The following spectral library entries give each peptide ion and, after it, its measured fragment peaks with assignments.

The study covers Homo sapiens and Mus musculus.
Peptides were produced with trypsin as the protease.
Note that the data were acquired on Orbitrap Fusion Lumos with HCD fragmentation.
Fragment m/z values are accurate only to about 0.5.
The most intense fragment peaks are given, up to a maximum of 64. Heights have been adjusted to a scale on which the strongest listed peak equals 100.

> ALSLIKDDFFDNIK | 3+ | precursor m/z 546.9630
129.21/21% = y1-H2O+
130.12/15%
131.10/8%
147.08/11% = y1+
157.15/100% = a2+
158.12/7%
173.14/16%
175.20/5%
185.11/25% = b2+
199.13/5%
201.20/24%
211.20/5%
227.17/22%
237.17/5%
242.21/12% = y2-H2O+
251.17/5%
255.27/8%
259.18/5%
260.17/6% = y2+
272.12/5% = b3+
349.15/7%
350.17/10%
354.19/5%
374.22/5% = y3+
375.31/6%
377.04/5%
385.36/5% = b4+
462.22/5%
480.26/6%
489.38/15% = y4+
492.73/4%
533.21/5%
562.43/7%
571.48/23% = y9++
572.28/7%
627.96/25% = y10++
636.36/17% = y5+
637.47/4% = y5+ isotope
655.29/4%
672.33/6%
685.22/5%
728.12/58% = y12++
729.12/18%
733.02/5%
739.33/12%
740.38/4%
768.41/4%
783.32/9% = y6+
809.44/5%
838.46/28% = b8-H2O+
839.37/23%
851.48/11%
898.36/9% = y7+
899.33/4% = y7+ isotope
995.48/6% = y8-H2O+
997.41/4%
1013.55/37% = y8+
1014.40/18% = y8+ isotope
1015.35/8%
1019.52/8%
1132.60/5% = b10-H2O+
1141.58/25% = y9+
1142.54/11% = y9+ isotope
1195.61/5%
Assignment confidence: very strong, 99%

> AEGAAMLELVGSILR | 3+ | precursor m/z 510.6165
127.98/16%
129.12/12%
136.08/19%
147.21/10%
155.18/9%
162.12/15%
173.11/21% = a2+
175.08/15% = y1+
185.19/18%
187.11/9%
199.14/12%
201.14/21% = b2+
207.12/15%
213.14/11%
215.21/14%
219.12/12%
227.20/11%
245.26/11%
246.11/9%
255.07/10%
260.11/12%
261.10/10%
275.20/15%
304.26/9%
312.25/10%
326.20/17%
339.05/15%
354.30/9%
359.31/9%
364.03/10%
366.51/14%
370.58/9%
372.04/11%
397.18/15%
440.18/16%
447.23/11%
455.33/11%
462.24/18%
471.05/15%
475.26/11%
488.31/21% = y4+
493.31/12% = b10++
494.34/11%
504.09/13%
521.90/10% = b11++
531.18/10% = b6+
532.31/16%
545.32/100% = y5+
546.43/49%
559.43/14%
564.30/9%
568.39/9%
573.40/10%
626.78/9%
644.47/54% = y6+
645.27/14%
716.51/17%
757.56/18% = y7+
773.47/24% = b8+
774.43/11% = b8+ isotope
886.49/11% = b9+ or y8+
887.45/12%
999.58/11% = y9+
1131.57/9%
Assignment confidence: very strong, 99%

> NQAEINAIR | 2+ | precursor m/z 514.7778
101.07/28%
102.06/8%
115.06/6%
129.15/12%
132.10/40%
147.12/11%
157.06/15% = y1-H2O+
175.06/24% = y1+
181.18/5%
209.15/16%
226.12/33% = b2-NH3+
243.17/34% = b2+
244.13/7%
251.15/5%
272.18/7%
280.06/9%
285.15/5%
288.16/6% = y2+
293.19/6%
297.19/8% = b3-NH3+
314.17/15% = b3+
359.31/9% = y3+
381.25/9%
402.31/6%
408.15/8%
409.16/6%
413.69/21%
419.21/6%
429.91/7%
448.91/15% = y8-H2O++
450.36/11%
456.38/8% = y4-NH3+
464.31/7%
473.35/26% = y4+
474.33/6% = y4+ isotope
488.87/8%
489.75/7%
497.48/21%
498.30/5%
506.30/7%
555.38/10%
571.57/42%
586.31/35% = y5+
587.34/62%
588.39/23%
611.02/7%
611.97/7%
620.04/73%
620.92/26%
652.31/23% = b6-H2O+
653.26/11%
675.14/6%
676.09/8%
680.50/10%
697.43/8% = y6-H2O+
715.40/54% = y6+
716.38/22% = y6+ isotope
763.31/8%
786.45/100% = y7+
787.45/49% = y7+ isotope
868.45/11%
897.49/7% = y8-NH3+
924.52/12%
925.60/7%
Assignment confidence: very strong, 99%